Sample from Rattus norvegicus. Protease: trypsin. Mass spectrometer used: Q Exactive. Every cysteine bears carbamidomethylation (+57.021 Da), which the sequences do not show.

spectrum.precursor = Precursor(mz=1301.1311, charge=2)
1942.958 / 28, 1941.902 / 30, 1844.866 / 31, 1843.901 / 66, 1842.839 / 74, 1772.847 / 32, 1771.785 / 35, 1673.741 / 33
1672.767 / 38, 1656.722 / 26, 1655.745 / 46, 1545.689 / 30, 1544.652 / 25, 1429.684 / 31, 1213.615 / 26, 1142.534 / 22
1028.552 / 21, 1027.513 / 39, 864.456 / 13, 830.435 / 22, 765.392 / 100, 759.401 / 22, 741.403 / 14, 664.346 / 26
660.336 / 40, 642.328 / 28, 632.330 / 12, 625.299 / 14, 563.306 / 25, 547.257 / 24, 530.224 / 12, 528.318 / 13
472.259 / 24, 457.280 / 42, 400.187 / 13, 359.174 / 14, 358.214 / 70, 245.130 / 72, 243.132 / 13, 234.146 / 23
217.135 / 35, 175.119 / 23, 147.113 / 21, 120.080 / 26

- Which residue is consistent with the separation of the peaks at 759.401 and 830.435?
  Subtraction gives 71.034, which matches the residue mass of alanine (A) (71.037).

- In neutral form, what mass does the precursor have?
  The m/z less the proton mass (1.00728), all multiplied by 2, is 2600.248 Da.

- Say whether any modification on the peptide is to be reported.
  No, none to report.

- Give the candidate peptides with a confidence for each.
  {"TSNPFLVAVQDSEADYVTTDTLSK": 0.98}

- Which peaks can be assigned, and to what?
  120.080: Imm-F; 147.113: y1; 217.135: internal-PF-CO; 234.146: y2; 245.130: internal-PF; 358.214: internal-PFL; 359.174: internal-NPF; 400.187: b4; 457.280: internal-PFLV; 472.259: internal-NPFL; 528.318: internal-PFLVA; 530.224: b5-NH3; 547.257: b5; 563.306: y5; 642.328: b6-H2O; 660.336: b6; 664.346: y6; 741.403: b7-H2O; 759.401: b7; 765.392: y7; 830.435: b8; 864.456: y8; 1027.513: y9; 1213.615: y11; 1429.684: y13; 1655.745: y15-NH3; 1672.767: y15; 1842.839: y17; 1941.902: y18